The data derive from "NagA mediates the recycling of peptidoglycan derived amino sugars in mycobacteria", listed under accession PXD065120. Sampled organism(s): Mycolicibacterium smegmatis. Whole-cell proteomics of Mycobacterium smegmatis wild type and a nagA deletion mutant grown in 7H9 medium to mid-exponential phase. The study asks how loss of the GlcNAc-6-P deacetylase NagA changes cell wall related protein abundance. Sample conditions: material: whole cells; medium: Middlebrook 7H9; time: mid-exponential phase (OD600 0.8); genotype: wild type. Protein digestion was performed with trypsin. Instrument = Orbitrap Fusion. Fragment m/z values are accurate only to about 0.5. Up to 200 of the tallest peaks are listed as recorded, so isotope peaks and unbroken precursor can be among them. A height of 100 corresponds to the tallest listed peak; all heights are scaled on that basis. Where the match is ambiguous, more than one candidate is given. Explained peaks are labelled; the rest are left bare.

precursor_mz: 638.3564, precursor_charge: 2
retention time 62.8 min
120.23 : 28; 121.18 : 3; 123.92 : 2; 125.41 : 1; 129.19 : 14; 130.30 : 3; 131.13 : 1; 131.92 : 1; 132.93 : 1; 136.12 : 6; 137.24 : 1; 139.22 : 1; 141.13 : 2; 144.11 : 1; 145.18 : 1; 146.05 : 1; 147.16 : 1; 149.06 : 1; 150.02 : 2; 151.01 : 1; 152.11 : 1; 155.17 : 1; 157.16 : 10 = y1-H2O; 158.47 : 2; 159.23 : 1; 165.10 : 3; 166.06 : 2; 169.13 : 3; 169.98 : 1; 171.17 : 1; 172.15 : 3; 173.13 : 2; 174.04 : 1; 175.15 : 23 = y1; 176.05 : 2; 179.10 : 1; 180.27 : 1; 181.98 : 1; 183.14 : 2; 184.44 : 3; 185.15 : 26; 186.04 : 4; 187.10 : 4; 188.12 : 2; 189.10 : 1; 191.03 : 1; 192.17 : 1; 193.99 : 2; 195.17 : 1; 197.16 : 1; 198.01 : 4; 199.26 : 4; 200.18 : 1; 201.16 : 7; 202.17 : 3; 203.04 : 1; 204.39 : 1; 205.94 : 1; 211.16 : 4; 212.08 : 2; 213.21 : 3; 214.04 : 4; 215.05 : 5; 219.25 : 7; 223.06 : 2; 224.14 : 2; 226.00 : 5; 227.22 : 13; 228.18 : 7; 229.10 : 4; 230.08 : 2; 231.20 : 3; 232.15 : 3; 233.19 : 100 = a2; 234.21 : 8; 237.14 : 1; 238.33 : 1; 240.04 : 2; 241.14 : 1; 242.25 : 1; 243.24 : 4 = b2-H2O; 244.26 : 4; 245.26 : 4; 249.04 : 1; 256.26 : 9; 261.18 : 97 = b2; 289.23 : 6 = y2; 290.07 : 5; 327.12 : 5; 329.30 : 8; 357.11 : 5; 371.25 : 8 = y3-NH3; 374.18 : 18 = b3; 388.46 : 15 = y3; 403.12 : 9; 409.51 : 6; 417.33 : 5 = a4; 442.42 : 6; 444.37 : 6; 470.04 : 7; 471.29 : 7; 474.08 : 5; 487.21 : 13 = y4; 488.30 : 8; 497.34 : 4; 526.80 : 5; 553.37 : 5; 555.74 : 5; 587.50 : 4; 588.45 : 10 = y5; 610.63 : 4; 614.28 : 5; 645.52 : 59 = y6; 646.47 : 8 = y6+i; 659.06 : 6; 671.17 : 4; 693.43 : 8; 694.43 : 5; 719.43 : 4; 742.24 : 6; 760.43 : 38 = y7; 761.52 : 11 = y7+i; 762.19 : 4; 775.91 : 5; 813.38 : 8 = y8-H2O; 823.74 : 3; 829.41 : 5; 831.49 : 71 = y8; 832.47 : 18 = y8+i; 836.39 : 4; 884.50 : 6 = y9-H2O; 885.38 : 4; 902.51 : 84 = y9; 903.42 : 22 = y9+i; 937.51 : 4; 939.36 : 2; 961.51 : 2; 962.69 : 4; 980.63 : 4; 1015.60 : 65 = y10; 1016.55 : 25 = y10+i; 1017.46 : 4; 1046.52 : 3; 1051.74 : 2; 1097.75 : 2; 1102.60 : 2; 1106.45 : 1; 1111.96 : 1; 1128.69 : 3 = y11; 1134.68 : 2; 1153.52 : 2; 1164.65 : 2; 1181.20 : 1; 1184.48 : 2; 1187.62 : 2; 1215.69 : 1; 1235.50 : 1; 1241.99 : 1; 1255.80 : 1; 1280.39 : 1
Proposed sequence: FLLAADGTVVNR (99%)
Molecular formula: C57H94N16O17 | Error: -0.0 ppm | Species: Mycolicibacterium smegmatis | Neutral mass: 1274.698 Da | Residues the ladder does not order: none